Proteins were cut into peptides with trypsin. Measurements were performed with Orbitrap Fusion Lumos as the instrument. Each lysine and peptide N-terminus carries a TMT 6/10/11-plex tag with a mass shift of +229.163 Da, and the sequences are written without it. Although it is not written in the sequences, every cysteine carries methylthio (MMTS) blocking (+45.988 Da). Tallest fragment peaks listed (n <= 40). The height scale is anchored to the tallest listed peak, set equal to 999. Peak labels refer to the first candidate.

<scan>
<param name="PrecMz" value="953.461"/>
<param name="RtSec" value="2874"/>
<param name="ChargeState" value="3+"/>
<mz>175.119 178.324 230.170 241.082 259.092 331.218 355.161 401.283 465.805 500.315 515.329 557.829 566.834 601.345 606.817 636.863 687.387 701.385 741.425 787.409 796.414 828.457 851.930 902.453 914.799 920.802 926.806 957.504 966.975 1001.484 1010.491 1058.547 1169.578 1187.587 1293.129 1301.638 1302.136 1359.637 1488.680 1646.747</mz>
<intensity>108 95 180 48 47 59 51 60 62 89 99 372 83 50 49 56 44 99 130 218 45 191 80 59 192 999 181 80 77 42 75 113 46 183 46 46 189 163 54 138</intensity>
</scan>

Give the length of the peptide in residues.
21 residues long.

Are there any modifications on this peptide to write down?
Yes, namely phosphorylation on S5.

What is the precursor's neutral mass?
Taking the proton mass 1.00728 off the m/z and then multiplying by 3 gives 2857.361 Da.

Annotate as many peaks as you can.
175.119 = y1 | 230.170 = whole tag | 331.218 = b1 | 355.161 = internal PEQ | 401.283 = b3 2+ | 465.805 = b4 2+ | 500.315 = b5-H3PO4 2+ | 515.329 = y4 | 557.829 = b6-H3PO4 2+ | 601.345 = b7-H3PO4 2+ | 606.817 = b6 2+ | 636.863 = b8-H3PO4 2+ | 701.385 = b9-H3PO4 2+ | 741.425 = y6 | 787.409 = b11-H3PO4 2+ | 828.457 = y7 | 851.930 = b12-H3PO4 2+ | 902.453 = b13-H3PO4 2+ | 920.802 = parent-H3PO4 3+ | 957.504 = y8 | 966.975 = b14-H3PO4 2+ | 1010.491 = b15-H3PO4 2+ | 1058.547 = y9 | 1169.578 = y10-H2O | 1187.587 = y10 | 1359.637 = y12 | 1488.680 = y13 | 1646.747 = y15

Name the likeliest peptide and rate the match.
* TLKES(+79.97)DSAEGDETESPEQLVR, probability 99%

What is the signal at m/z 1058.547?
m/z 1058.547: y9, the last 9 residues (TESPEQLVR), charge 1+.